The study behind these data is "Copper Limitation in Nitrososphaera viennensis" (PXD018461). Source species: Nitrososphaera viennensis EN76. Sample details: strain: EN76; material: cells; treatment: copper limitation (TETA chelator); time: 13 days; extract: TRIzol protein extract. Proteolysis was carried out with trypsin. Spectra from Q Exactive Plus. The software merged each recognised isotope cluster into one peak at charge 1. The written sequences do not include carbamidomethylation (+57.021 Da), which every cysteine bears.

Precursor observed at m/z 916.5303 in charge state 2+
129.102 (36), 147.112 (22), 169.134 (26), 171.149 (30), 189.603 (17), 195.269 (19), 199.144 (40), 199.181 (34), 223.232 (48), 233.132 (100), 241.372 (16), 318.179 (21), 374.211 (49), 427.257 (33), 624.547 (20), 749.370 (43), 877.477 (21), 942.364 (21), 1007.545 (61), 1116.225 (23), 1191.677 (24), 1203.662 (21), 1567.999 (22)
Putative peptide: VVLDLTALGYDKLLGGGK
Probability correct: 90%
Next best: -
Mods: none
Chemical formula: C84H142N20O25
Explained intensity: 36%
Bond coverage: 6 of 17
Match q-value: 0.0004
Source protein: Large ribosomal subunit protein uL15 (rpl15p, A0A060HG71)
Organism: Nitrososphaera viennensis
Precursor neutral mass: 1831.046 Da
Annotation:
129.102 y1-H2O
147.112 y1
171.149 a2
199.144 b2
318.179 y4
427.257 b4
1007.545 y10
1191.677 y12